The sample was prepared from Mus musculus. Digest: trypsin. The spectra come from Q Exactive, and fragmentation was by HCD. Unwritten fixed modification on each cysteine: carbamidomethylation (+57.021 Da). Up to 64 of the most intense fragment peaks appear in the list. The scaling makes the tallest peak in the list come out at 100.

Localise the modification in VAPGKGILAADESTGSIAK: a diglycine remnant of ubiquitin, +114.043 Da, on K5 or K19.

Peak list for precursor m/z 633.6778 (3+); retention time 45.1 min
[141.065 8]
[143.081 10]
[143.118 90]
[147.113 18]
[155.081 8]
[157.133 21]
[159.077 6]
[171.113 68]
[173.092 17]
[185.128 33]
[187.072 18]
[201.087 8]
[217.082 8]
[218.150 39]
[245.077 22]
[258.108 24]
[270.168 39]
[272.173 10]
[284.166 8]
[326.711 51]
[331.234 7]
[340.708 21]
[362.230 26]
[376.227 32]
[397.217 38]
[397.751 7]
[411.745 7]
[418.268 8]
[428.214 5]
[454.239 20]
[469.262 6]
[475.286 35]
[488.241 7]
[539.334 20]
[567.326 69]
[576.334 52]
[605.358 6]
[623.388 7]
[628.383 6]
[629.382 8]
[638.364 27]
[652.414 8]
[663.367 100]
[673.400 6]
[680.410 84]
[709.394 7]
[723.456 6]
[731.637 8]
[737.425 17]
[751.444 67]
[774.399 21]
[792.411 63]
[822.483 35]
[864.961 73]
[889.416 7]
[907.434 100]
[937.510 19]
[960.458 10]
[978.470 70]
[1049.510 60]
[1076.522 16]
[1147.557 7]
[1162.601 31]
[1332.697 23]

When tested against y7 at 663.367, y9 at 907.434 and y10 at 978.470, the placement at K5 holds and the placement at K19 does not. The location is K5: VAPGK[GG]GILAADESTGSIAK.

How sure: almost certain
Assignments: 147.113 is y1; 218.150 is y2; 331.234 is y3; 418.268 is y4; 475.286 is y5; 576.334 is y6; 663.367 is y7; 792.411 is y8; 907.434 is y9; 978.470 is y10; 1049.510 is y11; 1162.601 is y12; 1332.697 is y14; 864.961 is y17 2+; 171.113 is b2; 567.326 is b5; 284.166 is b5 2+; 737.425 is b7; 774.399 is y8-H2O; 889.416 is y9-H2O; 960.458 is y10-H2O; 143.118 is a2; 539.334 is a5; 141.065 is int TG-H2O; 143.081 is int AA; 155.081 is int PG; 157.133 is int LA-CO; 159.077 is int TG; 185.128 is int LA; 187.072 is int AD; 217.082 is int ES; 245.077 is int DE; 258.108 is int AAD; 397.217 is int PGK[GG]; 454.239 is int PGK[GG]G; 680.410 is int PGK[GG]GIL